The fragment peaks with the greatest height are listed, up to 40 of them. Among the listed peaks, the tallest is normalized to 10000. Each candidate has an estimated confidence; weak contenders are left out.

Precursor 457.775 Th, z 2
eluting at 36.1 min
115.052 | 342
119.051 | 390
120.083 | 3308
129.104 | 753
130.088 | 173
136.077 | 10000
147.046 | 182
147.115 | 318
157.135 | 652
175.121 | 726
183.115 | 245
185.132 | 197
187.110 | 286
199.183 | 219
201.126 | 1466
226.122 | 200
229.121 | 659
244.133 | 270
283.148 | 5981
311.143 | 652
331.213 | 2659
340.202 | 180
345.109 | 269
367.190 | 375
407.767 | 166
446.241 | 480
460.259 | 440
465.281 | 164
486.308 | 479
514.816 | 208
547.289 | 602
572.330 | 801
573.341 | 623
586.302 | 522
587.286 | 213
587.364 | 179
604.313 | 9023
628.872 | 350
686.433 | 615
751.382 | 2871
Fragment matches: y1 +K = 147.115, y4 +ANQ = 460.259, y5 +I = 573.341, y6 +I = 686.433, b2 +DI = 229.121, y1-H2O = 129.104, y1-NH3 = 130.088, a2 = 201.126
Putative peptide: DIIIANQK (confidence 90%)
Mods: none | Formula: C40H71N11O13 | Cleavages seen: 4 of 7 | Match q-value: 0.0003 | Precursor neutral mass: 913.535 Da | Order taken from the database: D1-I2, A5-Q7

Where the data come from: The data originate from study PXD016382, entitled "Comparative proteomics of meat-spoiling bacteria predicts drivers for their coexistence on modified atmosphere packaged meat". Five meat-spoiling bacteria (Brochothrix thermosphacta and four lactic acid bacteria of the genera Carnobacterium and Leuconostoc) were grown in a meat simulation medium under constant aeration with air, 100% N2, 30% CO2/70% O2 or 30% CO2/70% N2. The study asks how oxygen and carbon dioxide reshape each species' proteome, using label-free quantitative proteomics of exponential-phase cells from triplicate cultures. Sample conditions: material: bacterial cells; medium: meat simulation medium; time: exponential growth phase. Proteolytic enzyme: trypsin. MS2 spectra: HCD, acquired on Q Exactive HF-X.